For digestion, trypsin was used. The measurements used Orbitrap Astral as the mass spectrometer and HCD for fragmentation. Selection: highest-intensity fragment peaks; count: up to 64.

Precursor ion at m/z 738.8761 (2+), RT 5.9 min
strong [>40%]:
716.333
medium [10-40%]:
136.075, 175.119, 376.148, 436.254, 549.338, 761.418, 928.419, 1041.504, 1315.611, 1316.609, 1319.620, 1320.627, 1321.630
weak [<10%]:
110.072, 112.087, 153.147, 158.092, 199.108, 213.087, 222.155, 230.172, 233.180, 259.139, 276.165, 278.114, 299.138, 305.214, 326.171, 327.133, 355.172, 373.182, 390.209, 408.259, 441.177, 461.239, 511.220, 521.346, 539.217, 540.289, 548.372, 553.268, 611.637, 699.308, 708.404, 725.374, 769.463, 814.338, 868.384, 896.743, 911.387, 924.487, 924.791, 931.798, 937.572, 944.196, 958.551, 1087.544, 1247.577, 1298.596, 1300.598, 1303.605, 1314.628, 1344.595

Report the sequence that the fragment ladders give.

For the precursor at m/z 738.8761 in charge state 2+, the neutral mass is 1475.738 Da.

In the y series, reading runs from the C-terminus and begins at water plus a proton (19.018):
y1 175.119: +156.101 = R
y2 276.165: +101.046 = T
y3 390.209: +114.044 = N
y4 553.268: +163.059 = Y
y5 716.333: +163.065 = Y
y7 928.419: +212.086 = a gap consistent with D + P
y8 1041.504: +113.085 = L/I
From the end of the y ladder to the whole peptide (MH+): 435.24 = M with the terminal +304.21

The b-ion series, read from the N-terminus, with a start of 1.007 (one proton):
b1 436.254: +435.247 = M with the terminal +304.21
b2 549.338: +113.084 = L/I
b4 761.418: +212.080 = a gap consistent with D + P
b5 924.487: +163.069 = Y
b6 1087.544: +163.057 = Y
How far from the last b ion to MH+ minus water? 371.19 = an unassigned stretch

From these steps alone: (+304.21)-ML<212.080>YYNTR. L is written for L/I.

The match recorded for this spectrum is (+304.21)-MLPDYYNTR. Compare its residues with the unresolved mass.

212.080: PD, 212.080 by calculation
Its calculated mass is 1475.740 Da, and the precursor gives 1475.738.

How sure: 0.99
Peak identities:
  716.333 y(5)
  436.254 b(1)
  761.418 b(4)
  136.075 Y immonium
  549.338 b(2)
  175.119 y(1)
  928.419 y(7)
  376.148 int. PDY
  1041.504 y(8)
  408.259 a(1)
  521.346 a(2)
  553.268 y(4)
  305.214 whole tag
  390.209 y(3)
  373.182 y(3)-NH3
  911.387 y(7)-NH3
  112.087 R-NH3 immonium
  158.092 y(1)-NH3
  539.217 int. PDYY
  259.139 y(2)-NH3
  1087.544 b(6)
  276.165 y(2)
  924.487 b(5)
  213.087 int. PD
  699.308 y(5)-NH3
  441.177 int. YYN
  814.338 y(6)-NH3
  326.171 int. LPD
  299.138 int. YY-CO
  278.114 int. YN
  327.133 int. YY